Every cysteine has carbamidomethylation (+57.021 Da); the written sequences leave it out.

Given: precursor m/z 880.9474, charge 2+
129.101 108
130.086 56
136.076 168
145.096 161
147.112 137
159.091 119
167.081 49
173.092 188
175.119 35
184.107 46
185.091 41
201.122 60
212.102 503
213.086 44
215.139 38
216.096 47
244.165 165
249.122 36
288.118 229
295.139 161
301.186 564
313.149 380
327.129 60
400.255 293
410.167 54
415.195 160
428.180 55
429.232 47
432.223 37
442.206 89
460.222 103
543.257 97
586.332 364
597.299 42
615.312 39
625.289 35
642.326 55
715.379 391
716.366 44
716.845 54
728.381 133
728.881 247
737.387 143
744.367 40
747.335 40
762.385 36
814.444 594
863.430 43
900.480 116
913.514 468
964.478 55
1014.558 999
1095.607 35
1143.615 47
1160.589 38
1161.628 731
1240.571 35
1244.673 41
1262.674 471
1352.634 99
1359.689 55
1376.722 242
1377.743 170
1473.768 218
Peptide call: TADPNTFTVVEWVGPK 0.99
Modifications: none | Chemical formula: C81H121N19O25 | Theoretical neutral mass: 1759.8781 Da | Matched intensity: 84% | Protein match: NAD(P)H oxidase (H2O2-forming) (MEDL_7909, A0A8S3QDP3) | Organism: Mytilus edulis | Measured neutral mass: 1759.880 Da | Order taken from the database: T1-A2
Interpreted peaks: 129.10 (y1-H2O), 130.09 (y1-NH3), 145.10 (a2), 147.11 (y1), 159.09 (imm. W), 173.09 (b2), 184.11 (internal-PN-CO), 185.09 (internal-DP-CO), 201.12 (internal-TV), 212.10 (internal-PN), 213.09 (internal-DP), 216.10 (internal-NT), 244.17 (y2), 249.12 (internal-TF), 288.12 (b3), 295.14 (internal-PNT-H2O), 301.19 (y3), 313.15 (internal-PNT), 327.13 (internal-DPN), 400.26 (y4), 415.20 (internal-VEW), 429.23 (internal-TVVE), 586.33 (y5), 715.38 (y6), 728.38 (y13-H2O^2), 728.88 (y13-NH3^2), 737.39 (y13^2), 747.34 (b7), 814.44 (y7), 913.51 (y8), 1014.56 (y9), 1143.62 (y10-H2O), 1161.63 (y10), 1244.67 (y11-H2O), 1262.67 (y11), 1359.69 (y12-NH3), 1376.72 (y12), 1473.77 (y13)

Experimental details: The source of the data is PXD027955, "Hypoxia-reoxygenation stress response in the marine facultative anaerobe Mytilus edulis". Source organism: Mytilus edulis. Sample conditions: material: digestive gland mitochondria; extract: phosphoprotein enrichment; treatment: normoxic control. Cleaved with trypsin. Acquisition was done on Q Exactive.